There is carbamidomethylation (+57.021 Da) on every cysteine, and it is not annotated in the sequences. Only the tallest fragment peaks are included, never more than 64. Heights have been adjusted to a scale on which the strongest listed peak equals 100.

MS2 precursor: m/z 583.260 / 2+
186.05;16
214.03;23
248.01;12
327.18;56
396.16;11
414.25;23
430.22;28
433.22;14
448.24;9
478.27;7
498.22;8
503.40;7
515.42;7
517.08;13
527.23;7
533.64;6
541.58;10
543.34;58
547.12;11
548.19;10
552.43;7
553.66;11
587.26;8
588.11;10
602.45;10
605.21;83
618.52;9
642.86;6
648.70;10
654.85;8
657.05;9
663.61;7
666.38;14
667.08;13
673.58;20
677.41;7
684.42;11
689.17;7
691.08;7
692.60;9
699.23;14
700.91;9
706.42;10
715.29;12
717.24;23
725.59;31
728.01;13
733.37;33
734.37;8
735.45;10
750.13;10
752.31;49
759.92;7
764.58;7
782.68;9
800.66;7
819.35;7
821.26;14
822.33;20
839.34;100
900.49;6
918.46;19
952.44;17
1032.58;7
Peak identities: {"248.01": "y2 +ND", "433.22": "y4 +GQ", "548.19": "y5 +D", "605.21": "y6 +G", "752.31": "y7 +F", "839.34": "y8 +S", "952.44": "y9 +I", "214.03": "b2 +NV", "327.18": "b3 +I", "414.25": "b4 +S", "733.37": "b7 +FGD", "918.46": "b9 +GQ", "1032.58": "b10 +N", "587.26": "y6-H2O", "822.33": "y8-NH3", "396.16": "b4-H2O", "543.34": "b5-H2O", "715.29": "b7-H2O", "900.49": "b9-H2O", "186.05": "a2", "734.37": "b7 isotope"}
Ranking:
1. NVISFGDGQND - 99%
Mods: none; Molecular formula: C48H72N14O20; Calculated mass: 1164.5047 Da; Share of listed intensity explained: 56%; Bond coverage: 8 of 10; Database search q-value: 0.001; Source protein: Uncharacterized hydrolase C25B8.12c (SPAC25B8.12c, Q9UTA6); Residues: 235-245; Species: Schizosaccharomyces pombe; Observed mass: 1164.505 Da; Cleavage: one end was not made by the enzyme; Stretches of unproven order: N1-V2, G8-Q9

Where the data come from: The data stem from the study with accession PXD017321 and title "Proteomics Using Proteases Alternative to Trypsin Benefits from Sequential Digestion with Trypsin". The sample comes from Schizosaccharomyces pombe OY26. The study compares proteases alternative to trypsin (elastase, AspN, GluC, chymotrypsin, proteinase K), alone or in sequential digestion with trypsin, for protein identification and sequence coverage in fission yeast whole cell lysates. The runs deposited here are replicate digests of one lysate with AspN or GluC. Sample details: strain: oy26; material: whole cell lysate; extract: in-gel digest with GluC. The enzyme used for digestion was Glu-C. Instrument and fragmentation method: LTQ Orbitrap Elite, CID. Fragment m/z values are accurate only to about 0.5.